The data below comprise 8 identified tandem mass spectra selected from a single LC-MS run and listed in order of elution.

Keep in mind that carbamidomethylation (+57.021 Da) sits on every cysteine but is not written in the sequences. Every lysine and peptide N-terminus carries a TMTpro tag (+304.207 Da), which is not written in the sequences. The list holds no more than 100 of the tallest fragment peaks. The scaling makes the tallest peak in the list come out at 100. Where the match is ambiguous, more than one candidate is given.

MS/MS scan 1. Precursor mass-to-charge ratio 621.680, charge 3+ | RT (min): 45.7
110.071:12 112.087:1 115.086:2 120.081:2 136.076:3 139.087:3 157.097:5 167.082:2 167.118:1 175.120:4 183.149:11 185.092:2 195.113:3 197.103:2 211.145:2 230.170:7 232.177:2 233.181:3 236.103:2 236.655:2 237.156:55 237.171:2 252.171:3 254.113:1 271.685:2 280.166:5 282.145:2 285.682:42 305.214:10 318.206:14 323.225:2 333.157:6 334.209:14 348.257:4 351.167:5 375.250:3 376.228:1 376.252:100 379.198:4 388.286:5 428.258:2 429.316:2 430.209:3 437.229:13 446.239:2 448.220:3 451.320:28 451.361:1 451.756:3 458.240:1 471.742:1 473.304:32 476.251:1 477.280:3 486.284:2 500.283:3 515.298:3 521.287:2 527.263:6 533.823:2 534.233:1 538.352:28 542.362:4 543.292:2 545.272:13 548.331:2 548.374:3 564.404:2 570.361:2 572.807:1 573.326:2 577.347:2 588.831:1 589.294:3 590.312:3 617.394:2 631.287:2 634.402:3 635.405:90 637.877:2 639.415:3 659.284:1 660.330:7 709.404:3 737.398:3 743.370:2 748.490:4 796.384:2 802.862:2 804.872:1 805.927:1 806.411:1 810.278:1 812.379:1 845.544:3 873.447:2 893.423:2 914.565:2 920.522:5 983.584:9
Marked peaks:
- y(1) +K, 451.32
- y(2) +S, 538.35
- y(3) +P, 635.41
- y(3)^2+, 318.21
- y(4) +L, 748.49
- y(5) +P, 845.54
- b(1) +A, 376.25
- b(2) +P, 473.30
- b(3) +P, 570.36
- y(3)-H2O, 617.39
- y(6)-H3PO4, 914.57
- b(7)-H3PO4, 920.52
- a(1), 348.26
- a(3), 542.36
- int PS-CO, 157.10
- int PS-H2O, 167.08
- int PP-CO, 167.12
- int PL-CO, 183.15
- int PS, 185.09
- int PP, 195.11
- int PL, 211.15
- int PPS, 282.15
- int PPPS, 379.20
- int PPPPS, 476.25
- int PPSS(+79.97)PL, 659.28
- whole tag, 305.21
Shortlist:
1. APPPPSS(+79.97)PLPSK (confidence 0.85)
2. APPPPS(+79.97)SPLPSK (confidence 0.15)
Too few site-determining ions to place the modification firmly.
Calculated mass: 1862.0200 Da
Intensity explained: 53%
Precursor neutral mass: 1862.018 Da
Termini: one end was not made by the enzyme
Residues whose order the peaks leave open: P4-S7

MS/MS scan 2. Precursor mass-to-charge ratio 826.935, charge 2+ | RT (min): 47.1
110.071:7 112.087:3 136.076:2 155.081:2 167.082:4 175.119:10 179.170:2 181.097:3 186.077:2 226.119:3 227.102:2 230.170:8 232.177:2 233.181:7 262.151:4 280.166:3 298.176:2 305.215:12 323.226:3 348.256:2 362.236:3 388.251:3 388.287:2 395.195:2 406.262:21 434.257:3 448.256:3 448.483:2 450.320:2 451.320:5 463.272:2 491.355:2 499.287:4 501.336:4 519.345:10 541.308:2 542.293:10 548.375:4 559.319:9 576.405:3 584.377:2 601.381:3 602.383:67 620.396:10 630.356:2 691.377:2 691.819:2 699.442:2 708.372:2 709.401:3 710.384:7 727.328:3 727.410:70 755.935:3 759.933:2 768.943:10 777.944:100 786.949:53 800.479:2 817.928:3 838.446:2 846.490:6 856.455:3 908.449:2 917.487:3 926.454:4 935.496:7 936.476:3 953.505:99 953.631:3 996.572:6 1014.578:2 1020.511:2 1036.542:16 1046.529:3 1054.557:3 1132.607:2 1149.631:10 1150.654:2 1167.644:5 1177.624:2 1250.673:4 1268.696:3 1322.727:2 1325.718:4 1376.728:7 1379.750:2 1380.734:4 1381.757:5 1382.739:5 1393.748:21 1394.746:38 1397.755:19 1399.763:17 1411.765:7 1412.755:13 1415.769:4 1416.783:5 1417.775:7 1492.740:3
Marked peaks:
- y(1) +R, 175.12
- y(2) +S, 262.15
- y(5) +PSL, 559.32
- y(6) +A, 630.36
- y(7) +P, 727.41
- y(8) +E, 856.46
- y(9) +P, 953.51
- b(1) +T, 406.26
- b(2) +L, 519.35
- b(5) +T(+79.97)PE, 926.45
- y(5)-H2O, 541.31
- y(5)-NH3, 542.29
- y(7)-H2O, 709.40
- y(7)-NH3, 710.38
- y(8)-H2O, 838.45
- y(9)-H2O, 935.50
- y(9)-NH3, 936.48
- y(10)-H3PO4, 1036.54
- y(11)-H3PO4, 1149.63
- b(2)-H2O, 501.34
- b(3)-H3PO4, 602.38
- b(4)-H3PO4, 699.44
- b(5)-H2O, 908.45
- b(7)-H3PO4, 996.57
- a(2), 491.36
- precursor-H3PO4^2+, 777.94
- precursor-H2O^2+, 817.93
- int PE, 227.10
- int PSL-H2O, 280.17
- int PSL, 298.18
- int PEPA, 395.20
- imm. R-NH3, 112.09
- whole tag, 305.22
Shortlist:
1. TLT(+79.97)PEPAPSLSR (confidence 0.99)
Calculated mass: 1651.8507 Da
Intensity explained: 57%
Precursor neutral mass: 1651.855 Da
Residues whose order the peaks leave open: P8-L10

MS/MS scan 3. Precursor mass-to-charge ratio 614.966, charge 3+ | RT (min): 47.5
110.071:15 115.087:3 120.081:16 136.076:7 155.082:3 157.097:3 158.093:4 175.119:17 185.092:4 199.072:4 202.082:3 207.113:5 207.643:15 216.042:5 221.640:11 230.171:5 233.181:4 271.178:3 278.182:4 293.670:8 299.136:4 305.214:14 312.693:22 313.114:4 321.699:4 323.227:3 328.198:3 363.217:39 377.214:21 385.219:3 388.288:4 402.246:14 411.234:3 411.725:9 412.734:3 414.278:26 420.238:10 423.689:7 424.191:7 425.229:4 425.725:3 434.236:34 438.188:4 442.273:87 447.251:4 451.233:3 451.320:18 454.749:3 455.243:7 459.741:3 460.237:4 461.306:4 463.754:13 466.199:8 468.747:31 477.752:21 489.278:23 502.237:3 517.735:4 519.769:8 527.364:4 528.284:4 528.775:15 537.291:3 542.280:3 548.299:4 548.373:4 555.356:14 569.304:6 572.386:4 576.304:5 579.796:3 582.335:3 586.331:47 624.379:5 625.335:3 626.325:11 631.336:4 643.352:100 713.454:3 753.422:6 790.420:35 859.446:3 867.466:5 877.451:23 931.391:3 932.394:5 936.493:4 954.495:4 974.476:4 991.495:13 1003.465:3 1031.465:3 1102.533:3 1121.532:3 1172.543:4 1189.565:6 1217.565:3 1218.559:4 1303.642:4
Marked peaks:
- y(1) +R, 175.12
- y(4) +GGL, 402.25
- y(5) +S, 489.28
- y(6) +P, 586.33
- y(6)^2+, 293.67
- y(7) +G, 643.35
- y(8) +F, 790.42
- y(9) +S, 877.45
- y(10) +N, 991.50
- b(1) +H, 442.27
- b(1)^2+, 221.64
- b(2) +I, 555.36
- b(2)^2+, 278.18
- y(1)-NH3, 158.09
- y(2)-NH3, 271.18
- y(3)-NH3, 328.20
- y(4)-NH3, 385.22
- y(6)-NH3, 569.30
- y(7)-NH3, 626.33
- y(9)-H2O, 859.45
- y(10)-NH3, 974.48
- y(11)-H2O, 1102.53
- y(12)-H3PO4, 1189.57
- b(3)-H3PO4, 624.38
- b(3)-H3PO4^2+, 312.69
- b(4)-H3PO4, 753.42
- b(4)-H3PO4^2+, 377.21
- b(5)-H3PO4, 867.47
- b(5)-H3PO4^2+, 434.24
- b(6)-H3PO4, 954.50
- b(6)-H3PO4^2+, 477.75
- b(6)-H2O^2+, 517.74
- b(8)-H3PO4^2+, 579.80
- a(1), 414.28
- a(2), 527.36
- int GP, 155.08
- int PS-CO, 157.10
- int PS, 185.09
- int NS, 202.08
- int GPSG, 299.14
- imm. H, 110.07
- imm. F, 120.08
- whole tag, 305.21
Shortlist:
1. HIS(+79.97)ENSFGPSGGLR via the M+1 peak (confidence 0.99)
Calculated mass: 1840.8794 Da
Intensity explained: 65%
Precursor neutral mass: 1841.876 Da (M+1 peak)
Residues whose order the peaks leave open: S3-E4, G11-L13

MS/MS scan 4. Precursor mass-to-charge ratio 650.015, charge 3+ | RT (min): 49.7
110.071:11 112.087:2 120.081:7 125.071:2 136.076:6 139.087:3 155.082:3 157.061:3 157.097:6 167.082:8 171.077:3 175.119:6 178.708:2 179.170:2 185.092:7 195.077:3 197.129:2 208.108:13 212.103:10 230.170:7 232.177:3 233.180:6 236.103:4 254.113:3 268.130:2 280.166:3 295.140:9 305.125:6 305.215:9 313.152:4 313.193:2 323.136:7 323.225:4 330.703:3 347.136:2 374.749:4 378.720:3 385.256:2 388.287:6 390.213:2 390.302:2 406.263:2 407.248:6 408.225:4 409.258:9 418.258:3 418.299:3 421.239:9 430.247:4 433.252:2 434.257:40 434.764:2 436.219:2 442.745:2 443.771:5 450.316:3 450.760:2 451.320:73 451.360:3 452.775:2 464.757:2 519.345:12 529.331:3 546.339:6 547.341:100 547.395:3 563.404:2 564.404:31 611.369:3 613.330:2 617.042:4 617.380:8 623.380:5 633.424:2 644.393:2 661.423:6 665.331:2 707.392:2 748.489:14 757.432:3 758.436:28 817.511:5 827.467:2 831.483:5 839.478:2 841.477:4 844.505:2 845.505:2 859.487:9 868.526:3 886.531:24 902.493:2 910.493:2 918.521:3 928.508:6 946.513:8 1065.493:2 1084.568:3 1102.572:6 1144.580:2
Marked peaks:
- y(1) +K, 451.32
- y(2) +L, 564.40
- y(4) +PS, 748.49
- y(4)^2+, 374.75
- b(1) +E, 434.26
- b(2) +L, 547.34
- b(3) +P, 644.39
- b(4) +N, 758.44
- b(5) +T, 859.49
- b(6) +S, 946.51
- y(3)-H2O, 633.42
- y(5)-H3PO4, 817.51
- y(5)-H3PO4^2+, 409.26
- y(6)-H3PO4^2+, 452.78
- b(2)-H2O, 529.33
- b(5)-H2O, 841.48
- b(6)-H2O, 928.51
- b(8)-H3PO4, 1102.57
- a(1), 406.26
- a(2), 519.35
- a(6), 918.52
- int PS-CO, 157.10
- int PS-H2O, 167.08
- int PS, 185.09
- int PN, 212.10
- int PNT-H2O, 295.14
- int PNT, 313.15
- whole tag, 305.22
Shortlist:
1. ELPNTSSS(+79.97)PSLK (confidence 0.98)
Calculated mass: 1947.0211 Da
Intensity explained: 59%
Precursor neutral mass: 1947.023 Da
Termini: one end was not made by the enzyme
Residues whose order the peaks leave open: S7-S8, P9-S10

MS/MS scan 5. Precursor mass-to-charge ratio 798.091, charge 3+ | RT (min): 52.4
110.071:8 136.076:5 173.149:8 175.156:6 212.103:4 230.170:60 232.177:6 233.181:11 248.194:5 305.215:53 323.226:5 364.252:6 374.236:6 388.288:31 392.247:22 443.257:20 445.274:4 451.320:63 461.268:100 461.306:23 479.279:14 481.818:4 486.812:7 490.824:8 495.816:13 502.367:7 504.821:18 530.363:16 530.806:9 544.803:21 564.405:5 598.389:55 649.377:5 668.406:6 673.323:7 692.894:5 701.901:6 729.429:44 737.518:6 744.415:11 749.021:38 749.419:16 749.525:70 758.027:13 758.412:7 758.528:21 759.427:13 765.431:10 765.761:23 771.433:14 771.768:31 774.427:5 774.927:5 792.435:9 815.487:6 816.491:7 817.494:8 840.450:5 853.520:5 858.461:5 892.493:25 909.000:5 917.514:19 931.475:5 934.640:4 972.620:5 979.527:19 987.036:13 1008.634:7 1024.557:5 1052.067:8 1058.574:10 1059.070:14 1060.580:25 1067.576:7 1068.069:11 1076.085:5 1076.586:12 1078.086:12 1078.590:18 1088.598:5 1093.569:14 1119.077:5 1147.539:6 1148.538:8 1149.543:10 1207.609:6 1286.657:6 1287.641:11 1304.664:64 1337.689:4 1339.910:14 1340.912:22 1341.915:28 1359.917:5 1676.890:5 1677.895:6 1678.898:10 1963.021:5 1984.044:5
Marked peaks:
- y(1) +K, 451.32
- y(2) +F, 598.39
- y(3) +M, 729.43
- y(4) +Y, 892.49
- y(5) +S, 979.53
- y(6) +N, 1093.57
- y(7) +N, 1207.61
- y(8) +P, 1304.66
- y(10)^2+ +PK, 917.51
- b(1) +S, 392.25
- b(4) +S(+79.97)PK, 1088.60
- b(4)^2+, 544.80
- y(8)-H2O, 1286.66
- y(8)-NH3, 1287.64
- y(10)-NH3^2+, 909.00
- b(2)-H3PO4, 461.27
- b(4)-H3PO4^2+, 495.82
- b(8)-H3PO4^2+, 701.90
- a(1), 364.25
- precursor-H3PO4^3+, 765.43
- imm. Y, 136.08
- whole tag, 305.22
- precursor-H3PO4^3+ iso1, 765.76
Shortlist:
1. SS(+79.97)PKPNNSYMFK (confidence 0.98)
Calculated mass: 2391.2480 Da
Intensity explained: 40%
Precursor neutral mass: 2391.251 Da
Termini: one end was not made by the enzyme
Residues whose order the peaks leave open: P3-K4

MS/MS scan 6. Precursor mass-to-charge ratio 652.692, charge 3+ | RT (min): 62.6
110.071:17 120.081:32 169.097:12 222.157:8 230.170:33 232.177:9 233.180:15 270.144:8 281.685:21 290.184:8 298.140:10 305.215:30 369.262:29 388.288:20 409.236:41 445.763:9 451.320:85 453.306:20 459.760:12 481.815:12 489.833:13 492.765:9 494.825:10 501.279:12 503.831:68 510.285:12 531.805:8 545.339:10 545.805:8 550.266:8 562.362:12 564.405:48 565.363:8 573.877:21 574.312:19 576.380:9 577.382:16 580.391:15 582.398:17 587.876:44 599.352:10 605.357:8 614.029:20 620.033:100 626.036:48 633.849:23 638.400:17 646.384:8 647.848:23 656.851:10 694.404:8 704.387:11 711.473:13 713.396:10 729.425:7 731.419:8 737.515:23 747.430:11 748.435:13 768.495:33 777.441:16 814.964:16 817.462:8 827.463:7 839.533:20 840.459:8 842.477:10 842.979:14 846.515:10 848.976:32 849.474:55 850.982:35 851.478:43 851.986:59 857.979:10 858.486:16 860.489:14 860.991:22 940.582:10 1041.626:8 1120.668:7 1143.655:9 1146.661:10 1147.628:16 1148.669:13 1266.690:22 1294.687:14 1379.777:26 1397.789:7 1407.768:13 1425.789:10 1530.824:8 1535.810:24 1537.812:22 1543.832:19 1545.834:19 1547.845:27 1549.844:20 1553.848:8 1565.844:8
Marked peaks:
- y(1) +K, 451.32
- y(2) +L, 564.41
- y(3) +F, 711.47
- y(4) +G, 768.50
- y(5) +A, 839.53
- y(6) +T, 940.58
- y(7) +T, 1041.63
- b(2) +TR, 562.36
- b(2)^2+, 281.69
- b(3) +W, 748.44
- b(2)-NH3, 545.34
- b(3)-NH3, 731.42
- b(4)-H3PO4, 817.46
- b(4)-H3PO4^2+, 409.24
- b(5)-H3PO4^2+, 459.76
- b(6)-H3PO4^2+, 510.29
- b(6)-H2O^2+, 550.27
- b(7)-H3PO4^2+, 545.81
- b(8)-H3PO4, 1147.63
- b(8)-H3PO4^2+, 574.31
- b(9)-H3PO4, 1294.69
- b(9)-H3PO4^2+, 647.85
- b(10)-H3PO4, 1407.77
- b(10)-H3PO4^2+, 704.39
- precursor-H3PO4^3+, 620.03
- imm. F, 120.08
- whole tag, 305.22
Shortlist:
1. TRWS(+79.97)TTAGFLK (confidence 0.99)
Calculated mass: 1955.0527 Da
Intensity explained: 33%
Precursor neutral mass: 1955.054 Da
Termini: one end was not made by the enzyme
Residues whose order the peaks leave open: T1-R2

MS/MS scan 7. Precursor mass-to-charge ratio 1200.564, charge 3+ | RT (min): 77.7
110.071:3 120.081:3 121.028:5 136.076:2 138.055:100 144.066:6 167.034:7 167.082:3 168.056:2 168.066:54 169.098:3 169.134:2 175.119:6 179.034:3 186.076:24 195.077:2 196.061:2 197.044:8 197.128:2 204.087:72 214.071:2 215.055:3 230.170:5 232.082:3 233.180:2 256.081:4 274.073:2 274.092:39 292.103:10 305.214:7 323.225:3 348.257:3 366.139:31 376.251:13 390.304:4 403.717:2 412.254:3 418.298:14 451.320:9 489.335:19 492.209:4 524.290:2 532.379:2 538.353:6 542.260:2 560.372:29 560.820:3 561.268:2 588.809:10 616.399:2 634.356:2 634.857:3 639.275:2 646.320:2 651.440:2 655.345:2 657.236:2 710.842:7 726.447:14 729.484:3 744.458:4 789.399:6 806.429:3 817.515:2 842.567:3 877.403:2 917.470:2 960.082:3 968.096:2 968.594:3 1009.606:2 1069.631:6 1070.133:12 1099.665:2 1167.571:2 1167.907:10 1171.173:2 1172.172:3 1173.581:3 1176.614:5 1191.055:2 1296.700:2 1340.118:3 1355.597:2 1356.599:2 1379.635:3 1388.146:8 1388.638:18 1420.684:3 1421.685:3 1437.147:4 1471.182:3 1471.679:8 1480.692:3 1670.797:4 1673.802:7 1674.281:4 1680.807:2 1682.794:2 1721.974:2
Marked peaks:
- y(1) +R, 175.12
- y(6), 806.43
- y(6)^2+, 403.72
- y(8)^2+ +LQ, 524.29
- y(9) +E, 1176.61
- y(9)^2+, 588.81
- y(10)^2+ +D, 646.32
- y(11) +E, 1420.68
- y(11)^2+, 710.84
- y(18)^2+, 1191.06
- y(22)^2+, 1388.15
- b(1) +A, 376.25
- b(2) +L, 489.34
- b(3) +A, 560.37
- y(6)-NH3, 789.40
- y(7)-NH3, 917.47
- y(22)-NH3^2+, 1379.64
- y(24)-H3PO4^2+, 1471.18
- b(5)-H3PO4, 726.45
- a(1), 348.26
- a(3), 532.38
- precursor-H3PO4^3+, 1167.57
- imm. F, 120.08
- imm. Y, 136.08
- whole tag, 305.21
- precursor-H3PO4^3+ iso1, 1167.91
- y(22)^2+ iso1, 1388.64
- y(11) iso1, 1421.69
- y(24)-H3PO4^2+ iso1, 1471.68
Shortlist:
1. ALAPS(+79.97)PPAEFIYYCVDEDELQPYTNRR via the M+1 peak (confidence 0.90)
Calculated mass: 3597.6812 Da
Intensity explained: 26%
Precursor neutral mass: 3598.670 Da (M+1 peak)
Residues whose order the peaks leave open: P4-S5, P6-E9, F10-D16, L20-Q21, P22-R26

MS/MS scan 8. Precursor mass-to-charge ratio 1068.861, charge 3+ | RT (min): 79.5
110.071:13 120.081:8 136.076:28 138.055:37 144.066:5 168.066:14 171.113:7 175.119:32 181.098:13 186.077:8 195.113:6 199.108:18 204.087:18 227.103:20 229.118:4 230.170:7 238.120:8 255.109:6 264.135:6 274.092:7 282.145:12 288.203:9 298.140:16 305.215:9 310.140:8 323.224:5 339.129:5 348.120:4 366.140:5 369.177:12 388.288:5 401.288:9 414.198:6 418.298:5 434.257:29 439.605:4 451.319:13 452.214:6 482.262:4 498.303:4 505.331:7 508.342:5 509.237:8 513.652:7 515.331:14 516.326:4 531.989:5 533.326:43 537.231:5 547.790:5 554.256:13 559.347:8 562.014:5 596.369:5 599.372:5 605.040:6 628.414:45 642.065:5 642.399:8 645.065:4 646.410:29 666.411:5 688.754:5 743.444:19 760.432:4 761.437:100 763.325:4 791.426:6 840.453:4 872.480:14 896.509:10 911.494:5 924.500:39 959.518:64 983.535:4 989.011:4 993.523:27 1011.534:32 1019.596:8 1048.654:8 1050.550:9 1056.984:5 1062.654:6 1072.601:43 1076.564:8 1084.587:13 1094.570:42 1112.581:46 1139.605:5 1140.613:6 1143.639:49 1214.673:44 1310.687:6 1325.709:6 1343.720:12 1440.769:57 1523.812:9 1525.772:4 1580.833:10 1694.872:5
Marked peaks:
- y(1) +R, 175.12
- y(2) +I, 288.20
- y(3) +L, 401.29
- y(4) +N, 515.33
- y(5) +I, 628.41
- y(6) +D, 743.44
- y(7) +E, 872.48
- y(8) +S, 959.52
- y(9) +L, 1072.60
- y(10) +A, 1143.64
- y(11) +A, 1214.67
- y(12) +E, 1343.72
- y(13) +P, 1440.77
- b(1) +E, 434.26
- b(2) +V, 533.33
- b(3) +L, 646.41
- b(4) +D, 761.44
- b(5) +Y, 924.50
- b(6) +S, 1011.53
- b(7) +T, 1112.58
- b(9) +PT, 1310.69
- b(11) +TN, 1525.77
- y(4)-NH3, 498.30
- y(12)-H2O, 1325.71
- y(14)-H3PO4, 1523.81
- y(15)-H3PO4, 1580.83
- y(16)-H3PO4, 1694.87
- b(6)-H2O, 993.52
- b(7)-H2O, 1094.57
- a(2), 505.33
- a(5), 896.51
- a(6), 983.54
- a(7), 1084.59
- int TP-CO, 171.11
- int TP-H2O, 181.10
- int TP, 199.11
- int PE, 227.10
- int LD, 229.12
- int PEA, 298.14
- int PEAA, 369.18
- int PTTN, 414.20
- int PEAAL, 482.26
- imm. Y, 136.08
- whole tag, 305.22
Shortlist:
1. EVLDYSTPTTNGT(+79.97)PEAALSEDINLIR via the M+1 peak (confidence 0.95)
Calculated mass: 3202.5607 Da
Intensity explained: 71%
Precursor neutral mass: 3203.561 Da (M+1 peak)
Residues whose order the peaks leave open: P8-T9, T10-N11, G12-T13

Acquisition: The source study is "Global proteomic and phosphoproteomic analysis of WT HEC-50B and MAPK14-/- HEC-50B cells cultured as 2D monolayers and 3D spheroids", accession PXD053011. The sample originates from Homo sapiens. Sample conditions: strain: HEC-50B; material: cells; time: 12 days culture; extract: phosphopeptides (Fe-NTA enrichment); mixed conditions: wild type and MAPK14 knockout, 2D monolayer and 3D spheroid; fraction: 2. enzyme=trypsin. Data were collected with HCD fragmentation on Orbitrap Exploris 480.